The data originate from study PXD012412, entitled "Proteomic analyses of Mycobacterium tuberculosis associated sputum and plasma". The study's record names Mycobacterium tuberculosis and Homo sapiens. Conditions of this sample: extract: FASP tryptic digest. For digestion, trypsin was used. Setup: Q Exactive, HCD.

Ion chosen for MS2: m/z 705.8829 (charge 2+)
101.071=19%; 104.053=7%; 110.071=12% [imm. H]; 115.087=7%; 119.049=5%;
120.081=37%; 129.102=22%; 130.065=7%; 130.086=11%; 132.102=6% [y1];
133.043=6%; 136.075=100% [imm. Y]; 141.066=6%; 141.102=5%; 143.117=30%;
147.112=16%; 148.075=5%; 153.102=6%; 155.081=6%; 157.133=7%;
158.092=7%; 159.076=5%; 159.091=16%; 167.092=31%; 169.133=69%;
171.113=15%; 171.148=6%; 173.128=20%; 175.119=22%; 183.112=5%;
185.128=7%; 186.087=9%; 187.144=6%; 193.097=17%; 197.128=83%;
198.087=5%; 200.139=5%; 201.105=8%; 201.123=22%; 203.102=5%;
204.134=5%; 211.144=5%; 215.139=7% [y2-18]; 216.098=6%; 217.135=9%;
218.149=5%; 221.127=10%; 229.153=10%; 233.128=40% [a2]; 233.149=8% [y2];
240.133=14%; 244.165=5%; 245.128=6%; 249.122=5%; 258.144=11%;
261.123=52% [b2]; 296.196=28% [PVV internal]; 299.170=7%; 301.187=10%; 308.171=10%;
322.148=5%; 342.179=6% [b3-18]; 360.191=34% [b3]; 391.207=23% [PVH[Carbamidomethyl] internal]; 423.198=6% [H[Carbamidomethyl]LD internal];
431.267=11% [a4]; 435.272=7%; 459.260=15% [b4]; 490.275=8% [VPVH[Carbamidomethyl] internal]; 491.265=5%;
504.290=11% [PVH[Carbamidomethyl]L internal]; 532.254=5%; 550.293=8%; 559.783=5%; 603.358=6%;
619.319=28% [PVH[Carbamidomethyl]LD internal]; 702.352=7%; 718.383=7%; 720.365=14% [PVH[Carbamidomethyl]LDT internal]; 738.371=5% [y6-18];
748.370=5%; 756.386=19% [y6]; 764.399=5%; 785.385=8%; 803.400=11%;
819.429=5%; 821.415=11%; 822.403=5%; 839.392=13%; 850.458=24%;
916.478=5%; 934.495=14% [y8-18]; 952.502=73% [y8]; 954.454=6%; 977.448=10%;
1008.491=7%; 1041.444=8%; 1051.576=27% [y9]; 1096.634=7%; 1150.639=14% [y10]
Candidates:
1) YPVVPVH[Carbamidomethyl]LDTTI - tentative, 55%
2) YPVVPVHLD[Carbamidomethyl]TTI - speculative, 15%
These differ only in where the modification sits.
Observed mass: 1409.751 Da